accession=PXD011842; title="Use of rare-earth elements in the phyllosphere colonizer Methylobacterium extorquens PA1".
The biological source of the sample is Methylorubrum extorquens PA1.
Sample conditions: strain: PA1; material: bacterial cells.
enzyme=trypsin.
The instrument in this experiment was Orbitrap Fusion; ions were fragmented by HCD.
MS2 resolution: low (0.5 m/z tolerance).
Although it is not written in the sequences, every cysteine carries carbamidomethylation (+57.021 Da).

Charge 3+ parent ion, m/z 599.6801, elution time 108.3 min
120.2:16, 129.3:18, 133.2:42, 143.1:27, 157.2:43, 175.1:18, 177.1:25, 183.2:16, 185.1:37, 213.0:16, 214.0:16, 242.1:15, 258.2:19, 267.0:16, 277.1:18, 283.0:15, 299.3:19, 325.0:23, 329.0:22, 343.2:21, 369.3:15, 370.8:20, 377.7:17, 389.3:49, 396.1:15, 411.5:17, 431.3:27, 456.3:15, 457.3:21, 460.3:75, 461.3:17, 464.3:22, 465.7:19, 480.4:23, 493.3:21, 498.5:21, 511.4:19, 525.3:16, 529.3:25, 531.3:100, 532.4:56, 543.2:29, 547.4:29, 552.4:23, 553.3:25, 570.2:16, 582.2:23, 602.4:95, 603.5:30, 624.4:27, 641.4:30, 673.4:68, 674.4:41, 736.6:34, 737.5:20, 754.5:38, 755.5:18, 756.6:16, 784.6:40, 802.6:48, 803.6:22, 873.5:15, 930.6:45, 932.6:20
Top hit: ALGTLNAILQEAAAALTR (99%)
Chemical formula: C78H137N23O25; Calculated mass: 1796.0156 Da; Error: +1.6 ppm; Intensity explained: 48%; Cleavages seen: 14 of 17; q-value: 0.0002; Measured neutral mass: 1796.018 Da
Peak identities:
120.2:16 ?, 129.3:18 ?, 133.2:42 ?, 143.1:27 ?, 157.2:43 a2 or y1-H2O, 175.1:18 y1, 177.1:25 ?, 183.2:16 ?, 185.1:37 b2, 213.0:16 ?, 214.0:16 ?, 242.1:15 b3, 258.2:19 y2-H2O, 267.0:16 ?, 277.1:18 ?, 283.0:15 ?, 299.3:19 ?, 325.0:23 ?, 329.0:22 ?, 343.2:21 b4, 369.3:15 ?, 370.8:20 ?, 377.7:17 ?, 389.3:49 y3, 396.1:15 ?, 411.5:17 ?, 431.3:27 ?, 456.3:15 b5, 457.3:21 ?, 460.3:75 y4, 461.3:17 y4 13C, 464.3:22 ?, 465.7:19 y9++, 480.4:23 ?, 493.3:21 ?, 498.5:21 b10++, 511.4:19 ?, 525.3:16 ?, 529.3:25 ?, 531.3:100 y5, 532.4:56 ?, 543.2:29 ?, 547.4:29 ?, 552.4:23 ?, 553.3:25 b6-NH3, 570.2:16 ?, 582.2:23 ?, 602.4:95 y6, 603.5:30 y6 13C, 624.4:27 ?, 641.4:30 b7, 673.4:68 y7, 674.4:41 ?, 736.6:34 ?, 737.5:20 ?, 754.5:38 b8, 755.5:18 b8 13C, 756.6:16 ?, 784.6:40 ?, 802.6:48 y8, 803.6:22 y8 13C, 873.5:15 ?, 930.6:45 y9, 932.6:20 ?